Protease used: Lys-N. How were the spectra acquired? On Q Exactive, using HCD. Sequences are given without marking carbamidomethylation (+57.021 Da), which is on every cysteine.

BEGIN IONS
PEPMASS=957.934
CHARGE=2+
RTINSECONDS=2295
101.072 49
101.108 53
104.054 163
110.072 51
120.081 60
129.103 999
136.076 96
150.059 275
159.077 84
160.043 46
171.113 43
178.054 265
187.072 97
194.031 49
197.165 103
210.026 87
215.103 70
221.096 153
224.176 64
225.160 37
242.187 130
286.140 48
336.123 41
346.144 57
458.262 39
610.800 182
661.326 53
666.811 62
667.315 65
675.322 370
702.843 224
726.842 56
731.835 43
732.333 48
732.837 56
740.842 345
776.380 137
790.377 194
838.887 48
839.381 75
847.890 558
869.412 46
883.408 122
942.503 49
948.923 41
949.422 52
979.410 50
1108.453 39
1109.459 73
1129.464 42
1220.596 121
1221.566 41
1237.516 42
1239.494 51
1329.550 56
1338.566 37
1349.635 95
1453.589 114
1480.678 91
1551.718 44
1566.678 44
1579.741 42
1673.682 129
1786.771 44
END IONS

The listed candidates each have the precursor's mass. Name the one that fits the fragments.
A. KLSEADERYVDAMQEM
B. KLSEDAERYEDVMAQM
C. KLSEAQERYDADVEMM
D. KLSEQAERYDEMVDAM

KLSEQAERYDEMVDAM, candidate D. Matched ions (b and y): 6 for A, 7 for B, 10 for C and 20 for D.

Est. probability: 0.99
Annotated peaks: imm. Q 101.072, a(1) 101.108, imm. M 104.054, imm. Y 136.076, y(1) 150.059, DA-CO internal 159.077, DA internal 187.072, VD internal 215.103, y(2) 221.096, b(2)-H2O 224.176, b(2)-NH3 225.160, b(2) 242.187, VDA internal 286.140, y(3) 336.123, MVD internal 346.144, b(4) 458.262, b(10)(2+) 610.800, b(11)-NH3(2+) 666.811, b(11)-NH3(2+) M+1 667.315, b(11)(2+) 675.322, b(12)-H2O(2+) 731.835, b(12)-NH3(2+) 732.333, b(12)-NH3(2+) M+1 732.837, b(12)(2+) 740.842, b(13)(2+) 790.377, b(14)-H2O(2+) 838.887, b(14)-NH3(2+) 839.381, b(14)(2+) 847.890, b(15)(2+) 883.408, b(8) 942.503, prec-H2O(2+) 948.923, prec-NH3(2+) 949.422, y(9) 1129.464, b(10) 1220.596, y(11) 1329.550, b(11) 1349.635, b(12) 1480.678, b(13) 1579.741, y(14) 1673.682, y(15) 1786.771